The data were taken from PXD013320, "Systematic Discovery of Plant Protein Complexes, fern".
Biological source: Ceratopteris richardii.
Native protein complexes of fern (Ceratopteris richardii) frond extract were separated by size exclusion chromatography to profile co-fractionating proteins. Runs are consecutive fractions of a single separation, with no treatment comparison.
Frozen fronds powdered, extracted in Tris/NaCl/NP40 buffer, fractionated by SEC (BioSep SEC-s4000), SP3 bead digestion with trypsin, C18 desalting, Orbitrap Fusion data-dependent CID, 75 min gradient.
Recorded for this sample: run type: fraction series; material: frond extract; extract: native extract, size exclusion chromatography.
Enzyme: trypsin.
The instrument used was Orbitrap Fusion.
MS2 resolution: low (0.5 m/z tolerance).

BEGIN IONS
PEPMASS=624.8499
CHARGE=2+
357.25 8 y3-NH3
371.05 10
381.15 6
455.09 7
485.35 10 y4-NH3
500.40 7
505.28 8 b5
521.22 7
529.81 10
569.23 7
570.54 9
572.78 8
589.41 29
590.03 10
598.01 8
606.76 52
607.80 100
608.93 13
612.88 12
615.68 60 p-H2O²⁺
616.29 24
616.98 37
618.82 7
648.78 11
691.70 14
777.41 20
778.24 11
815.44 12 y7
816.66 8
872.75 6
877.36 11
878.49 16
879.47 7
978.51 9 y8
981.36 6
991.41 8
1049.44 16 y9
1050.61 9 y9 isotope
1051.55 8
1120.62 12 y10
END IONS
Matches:
#1 KAAYALEQNLK, probability 0.99
Modifications: none | Calculated mass: 1247.6874 Da | Precursor error: -1.7 ppm | Explained intensity: 23% | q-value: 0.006 | Residues whose order the peaks leave open: L6-K11